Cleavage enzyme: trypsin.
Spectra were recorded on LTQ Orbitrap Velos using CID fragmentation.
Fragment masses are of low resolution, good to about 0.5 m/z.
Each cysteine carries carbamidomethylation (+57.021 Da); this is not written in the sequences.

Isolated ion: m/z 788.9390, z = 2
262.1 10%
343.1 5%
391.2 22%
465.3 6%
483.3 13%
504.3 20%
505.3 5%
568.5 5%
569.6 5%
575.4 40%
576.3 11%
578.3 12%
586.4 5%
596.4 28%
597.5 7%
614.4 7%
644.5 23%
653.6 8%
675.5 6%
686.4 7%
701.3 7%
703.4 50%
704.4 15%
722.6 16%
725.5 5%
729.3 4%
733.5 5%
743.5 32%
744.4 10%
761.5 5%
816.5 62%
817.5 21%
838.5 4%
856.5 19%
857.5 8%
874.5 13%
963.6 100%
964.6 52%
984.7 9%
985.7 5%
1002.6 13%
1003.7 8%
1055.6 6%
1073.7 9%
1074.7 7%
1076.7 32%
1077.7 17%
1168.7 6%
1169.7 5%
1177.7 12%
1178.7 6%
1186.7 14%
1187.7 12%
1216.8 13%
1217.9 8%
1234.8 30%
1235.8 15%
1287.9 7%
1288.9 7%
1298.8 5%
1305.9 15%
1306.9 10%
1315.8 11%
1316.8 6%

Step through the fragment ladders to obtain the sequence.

Precursor (2+) at m/z 788.9390: neutral mass 1575.863 Da.

We read the y series from the C-terminus, starting from water plus a proton (19.018):
y2 262.1: +243.1 = a mass that would fit D + K/Q, or E + N, or G + W, or R + S
y3 391.2: +129.1 = E
y4 504.3: +113.1 = L/I
y5 575.4: +71.1 = A
y6 703.4: +128.0 = K/Q
y7 816.5: +113.1 = L/I
y8 963.6: +147.1 = F
y9 1076.7: +113.1 = L/I
y10 1177.7: +101.0 = T
y11 1234.8: +57.1 = G
y12 1305.9: +71.1 = A
Remaining mass between the last y ion and MH+: 271.0 = a mass that would fit D + R

b ladder as read from the N-terminus, with a proton (1.007) as the base:
b 343.1: +342.1 = a mass that would fit R + W
b 614.4: +271.3 = a mass that would fit D + R
b 761.5: +147.1 = F
b 874.5: +113.0 = L/I
b 1002.6: +128.1 = K/Q
b 1073.7: +71.1 = A
b 1186.7: +113.0 = L/I
b 1315.8: +129.1 = E
Mass difference, last b ion to MH+ minus H2O: 243.1 = a mass that would fit D + K/Q, or E + N, or G + W, or R + S

These steps get as far as [gap 271.0]AGTLFL(K/Q)ALE[gap 243.1], leaving the gaps open. Leu and Ile weigh the same, so both are written L.

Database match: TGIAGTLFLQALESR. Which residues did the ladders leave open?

The gap of 271.0 is TGI, calculated 271.153.
The gap of 243.1 is SR, calculated 243.133.
Its calculated mass is 1575.862 Da, and the precursor gives 1575.863.

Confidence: firm
Annotated peaks:
  262.1 y2
  391.2 y3
  504.3 y4
  575.4 y5
  703.4 y6
  816.5 y7
  963.6 y8
  1076.7 y9
  1177.7 y10
  1234.8 y11
  1305.9 y12
  653.6 y12 2+
  343.1 b4
  614.4 b7
  761.5 b8
  874.5 b9
  1002.6 b10
  1073.7 b11
  1186.7 b12
  1315.8 b13
  686.4 y6-NH3
  1216.8 y11-H2O
  644.5 y12-H2O 2+
  483.3 b6-H2O
  596.4 b7-H2O
  743.5 b8-H2O
  856.5 b9-H2O
  984.7 b10-H2O
  1055.6 b11-H2O
  1168.7 b12-H2O
  1298.8 b13-NH3
  586.4 a7
  733.5 a8
  505.3 y4 isotope
  576.3 y5 isotope
  597.5 b7-H2O isotope
  704.4 y6 isotope
  744.4 b8-H2O isotope
  817.5 y7 isotope
  857.5 b9-H2O isotope
  964.6 y8 isotope
  1003.7 b10 isotope
  1074.7 b11 isotope
  1077.7 y9 isotope
  1178.7 y10 isotope
  1187.7 b12 isotope
  1217.9 y11-H2O isotope
  1235.8 y11 isotope
  1306.9 y12 isotope
  1316.8 b13 isotope